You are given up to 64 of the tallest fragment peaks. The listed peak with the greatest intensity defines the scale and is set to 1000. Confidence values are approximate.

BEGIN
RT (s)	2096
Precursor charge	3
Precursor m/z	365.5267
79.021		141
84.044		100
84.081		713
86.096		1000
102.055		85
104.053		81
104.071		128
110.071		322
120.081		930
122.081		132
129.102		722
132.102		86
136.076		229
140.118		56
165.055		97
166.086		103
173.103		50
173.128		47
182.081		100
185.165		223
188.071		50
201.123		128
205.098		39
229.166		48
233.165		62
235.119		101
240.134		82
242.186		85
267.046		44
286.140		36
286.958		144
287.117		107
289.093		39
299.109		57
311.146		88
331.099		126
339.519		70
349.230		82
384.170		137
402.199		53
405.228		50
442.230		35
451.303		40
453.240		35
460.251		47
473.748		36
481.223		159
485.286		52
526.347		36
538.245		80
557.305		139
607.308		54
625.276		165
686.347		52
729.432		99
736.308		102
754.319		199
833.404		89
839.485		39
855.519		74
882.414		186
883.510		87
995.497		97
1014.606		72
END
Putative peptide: VIKESGPPHM, probability 99%
PTMs: none; Chemical formula: C48H79N13O14S; Calculated mass: 1093.5590 Da; Precursor mass error: -0.7 ppm; Matched intensity: 43%; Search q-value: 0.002; Protein: Double-stranded RNA-binding protein Staufen homolog 2 (STAU2, Q9NUL3); Location: 227-236; Protein's organism: Homo sapiens; Measured neutral mass: 1093.558 Da; Order not fixed by the main ion series: H9-M10
Labelled peaks: 84.044 = immonium E-H2O, 84.081 = immonium K-NH3, 86.096 = immonium L/I, 102.055 = immonium E, 104.053 = immonium M, 110.071 = immonium H, 185.165 = a2, 287.117 = y2, 384.170 = y3, 402.199 = internal KESG, 481.223 = y4, 538.245 = y5, 625.276 = y6, 736.308 = y7-H2O, 754.319 = y7, 882.414 = y8, 995.497 = y9

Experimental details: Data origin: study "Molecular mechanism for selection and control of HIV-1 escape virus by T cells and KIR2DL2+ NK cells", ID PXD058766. Species in the dataset: Homo sapiens and Human immunodeficiency virus 1. Conditions of this sample: strain: CD4.221-C*12:02; material: B lymphoblastoid cells; treatment: HIV-1 NL4-3 PolV472A infection; genotype: virus Pol V472A mutant; time: 3 days post infection; extract: HLA class I peptides (W6/32 immunoprecipitation); fraction: even fraction pool. Protease: none. The instrument in this experiment was Q Exactive HF.